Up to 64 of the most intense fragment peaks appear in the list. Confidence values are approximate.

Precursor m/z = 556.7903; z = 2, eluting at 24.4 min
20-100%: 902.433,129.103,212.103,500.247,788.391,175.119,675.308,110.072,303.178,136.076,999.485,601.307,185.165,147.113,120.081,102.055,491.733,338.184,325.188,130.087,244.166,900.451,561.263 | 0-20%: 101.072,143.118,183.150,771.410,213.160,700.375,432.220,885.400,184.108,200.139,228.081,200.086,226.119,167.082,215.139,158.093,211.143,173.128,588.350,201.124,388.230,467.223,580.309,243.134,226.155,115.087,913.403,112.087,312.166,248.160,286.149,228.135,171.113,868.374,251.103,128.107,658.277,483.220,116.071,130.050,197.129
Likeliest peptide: LPNNEDRVR
How sure: 0.40
Alternative assignments: IPSGPWQEAK (prob. 0.10); none of these (prob. 0.50)
Another sequence also explains some of the peaks.
Assigned peaks (top candidate):
ion	m/z
imm. E	102.055
imm. R-NH3	112.087
y1-NH3+	158.093
y1+	175.119
a2+	183.150
b2+	211.143
b3+	325.188
y8-NH3++	491.733
y8++	500.247
y6+	788.391
y7-NH3+	885.400
y7+	902.433
y8+	999.485

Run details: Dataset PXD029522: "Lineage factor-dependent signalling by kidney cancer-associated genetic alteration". Species: Homo sapiens. Sample conditions: material: cells; health: clear cell renal cell carcinoma; treatment: anti-PAX8 pull-down. Proteins were proteolysed with trypsin. Spectra from Q Exactive, fragmentation method HCD.